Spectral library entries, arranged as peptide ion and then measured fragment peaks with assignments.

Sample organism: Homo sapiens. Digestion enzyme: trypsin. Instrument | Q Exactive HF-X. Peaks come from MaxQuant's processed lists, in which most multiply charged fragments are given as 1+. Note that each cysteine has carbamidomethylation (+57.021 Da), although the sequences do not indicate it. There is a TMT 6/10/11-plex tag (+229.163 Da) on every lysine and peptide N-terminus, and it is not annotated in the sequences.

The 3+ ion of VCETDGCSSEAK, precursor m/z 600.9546
101.071(4)
102.055(12) <Imm-E>
110.072(9)
116.017(6)
133.043(24) <Imm-C(cam)>
139.051(3)
155.082(4)
157.061(10)
172.072(5)
173.056(4) <int DG>
175.119(4)
189.088(6) <int TD-CO>
190.083(3)
195.077(3)
198.088(3)
199.072(7) <int TD-H2O>
214.170(5)
216.099(4)
217.083(12) <int TD>
226.119(3)
227.103(5)
230.171(48) <intact tag>
286.104(3)
296.125(3)
301.208(3)
301.245(7) <a1>
329.240(23) <b1>
336.717(8)
372.246(4)
376.277(62) <y1>
416.235(3)
436.707(4)
443.283(9)
447.314(100) <y2>
489.270(28) <b2>
526.320(4)
542.328(4)
544.332(24)
558.347(15) <y3-H2O>
575.375(5)
576.357(31) <y3>
590.319(9) <a3>
618.313(42) <b3>
663.390(24) <y4>
672.426(19)
673.356(6)
683.340(5)
691.367(7) <a4>
701.351(19) <b4-H2O>
715.402(3)
719.361(25) <b4>
750.422(18) <y5>
770.428(7)
816.378(8) <b5-H2O>
834.389(38) <b5>
891.411(26) <b6>
960.432(3)
961.435(6)
1024.448(9)
1044.536(8)
1051.441(5) <b7>
1156.641(5)
1173.666(14)
1201.659(19)
Match probability: 0.99

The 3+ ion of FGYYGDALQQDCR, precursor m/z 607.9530
101.071(10) <Imm-Q>
102.055(7)
110.071(22)
112.087(5) <Imm-R-NH3>
120.081(13) <Imm-F>
133.043(5) <Imm-C(cam)>
136.076(76) <Imm-Y>
157.134(4)
158.093(8) <y1-NH3>
159.092(4)
173.150(7)
175.119(41) <y1>
186.153(5)
188.160(6)
229.167(5)
230.171(100) <intact tag>
240.099(6)
248.181(14)
288.204(10)
317.203(8)
318.124(8) <y2-NH3>
335.150(65) <y2>
336.120(6) <int YGD>
349.244(5) <a1>
361.199(6)
376.277(20)
377.240(9) <b1>
386.261(5)
416.272(8)
434.261(23) <b2>
450.178(8) <y3>
559.330(5)
561.209(4) <y4-NH3>
569.330(21) <a3>
578.236(14) <y4>
597.325(53) <b3>
642.440(18)
688.286(7) <y5-H2O>
689.267(12) <y5-NH3>
706.295(21) <y5>
732.394(5)
755.526(6)
761.391(4)
801.522(4)
819.378(6) <y6>
824.546(4)
886.582(6)
932.438(27) <b6>
933.441(38)
987.621(5)
987.663(5)
1003.474(11) <b7>
1015.657(6)
1057.703(17)
1059.659(20)
1061.667(19)
1074.696(12)
1084.681(6)
1102.690(21)
1127.705(9)
1171.757(5)
1187.780(14)
1197.777(5)
1215.783(92)
Match probability: 0.99

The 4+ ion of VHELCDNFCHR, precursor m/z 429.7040
102.055(23) <Imm-E>
110.072(81) <Imm-H>
112.087(15) <Imm-R-NH3>
116.017(10)
116.071(8)
120.081(88) <Imm-F>
133.043(33) <Imm-C(cam)>
136.076(28)
158.093(12) <y1-NH3>
173.150(8)
175.119(99) <y1>
215.140(9)
215.268(9)
219.656(35)
230.171(97) <intact tag>
233.653(26) <b2²⁺>
248.181(7)
276.066(8)
295.152(7) <y2-NH3>
298.098(12)
301.245(26) <a1>
312.179(41) <y2>
330.244(8)
331.219(13)
359.214(65)
359.232(7)
376.277(11)
402.256(30)
438.304(10) <a2>
466.299(57) <b2>
472.210(40) <y3>
515.331(14)
567.347(13) <a3>
595.342(100) <b3>
619.278(8) <y4>
628.400(12)
657.472(49)
662.421(17)
680.431(16) <a4>
708.426(40) <b4>
725.452(25)
773.494(47)
777.447(9)
790.557(12)
840.462(7)
886.577(20)
941.580(37)
969.573(8)
984.487(12)
1114.676(7)
1129.689(23)
1132.697(50)
1270.792(8)
1334.898(9)
1375.929(13)
1442.970(7)
1489.012(22)
1498.987(7)
1717.094(51)
1717.179(7)
1730.143(7)
1831.118(19)
1837.138(10)
1989.249(52)
Match probability: 0.99

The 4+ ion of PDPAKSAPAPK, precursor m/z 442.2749
110.072(12)
120.081(3)
136.076(2)
141.103(16) <int PA-CO>
150.118(4)
169.098(10) <int PA>
173.150(3)
175.120(5)
186.154(2)
188.160(2)
214.203(2)
214.210(3)
214.218(2)
215.053(3)
230.171(55) <intact tag>
237.169(22) <y2²⁺>
247.153(1)
248.181(6)
248.644(2)
313.244(2)
316.204(2)
330.271(5)
344.214(2)
370.266(3)
376.277(45) <y1>
386.261(3)
415.252(2)
427.289(16) <int KS-H2O>
445.298(2) <int KS>
470.307(3)
470.808(4)
473.330(100) <y2>
484.304(16) <b5²⁺>
498.326(8)
526.322(3)
526.357(6) <y3-H2O>
539.305(22) <b3>
544.367(6) <y3>
585.393(3)
595.378(11)
610.342(3) <b4>
613.389(6) <int PAKS>
641.420(11) <y4>
656.430(5)
684.425(4) <int PAKSA>
916.573(2)
940.550(2)
943.557(2)
968.603(24)
1015.639(2)
1018.612(2)
1026.637(18) <a6>
1036.622(29) <b6-H2O>
1054.632(44) <b6>
1079.667(3)
1097.675(44) <a7>
1107.658(4) <b7-H2O>
1116.687(2)
1125.670(39) <b7>
1266.768(3)
1325.897(2)
1546.979(5)
1548.976(4)
1703.091(12)
Match probability: 0.99

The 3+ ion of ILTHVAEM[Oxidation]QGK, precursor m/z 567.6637
101.071(5) <Imm-Q>
102.055(4) <Imm-E>
110.072(94) <Imm-H>
111.056(2)
120.081(6)
136.076(6)
143.118(3) <int VA-CO>
158.093(3)
171.113(6) <int VA>
173.093(2) <int AE-CO>
173.150(4)
175.120(11)
176.160(3)
188.160(3)
195.077(3)
201.087(4) <int AE>
212.104(2)
214.454(6)
230.171(61) <intact tag>
248.182(3)
259.076(3)
276.066(3)
306.161(4)
313.245(3)
315.260(7) <a1>
324.724(2)
338.184(3) <int THV>
343.255(14) <b1>
376.277(26) <y1>
432.780(11) <b6²⁺>
433.299(36) <y2>
447.314(2)
456.340(22) <b2>
475.346(4)
513.362(10)
515.306(3)
529.320(3)
529.393(3) <a3>
539.377(18) <b3-H2O>
544.330(13) <y3-NH3>
557.388(72) <b3>
561.358(20) <y3>
600.358(5)
622.426(5)
628.389(3)
632.446(3)
644.396(19) <y4-CH4SO>
650.421(10)
666.452(48) <a4>
673.356(3)
676.437(17) <b4-H2O>
694.447(100) <b4>
701.443(5)
738.403(4)
755.427(4)
765.521(7) <a5>
773.438(13) <y5-CH4SO>
793.516(19) <b5>
844.476(21) <y6-CH4SO>
943.544(3) <y7-CH4SO>
993.596(7) <b7>
1076.636(3) <b8-CH4SO>
1134.629(14)
1638.062(6)
Match probability: 0.99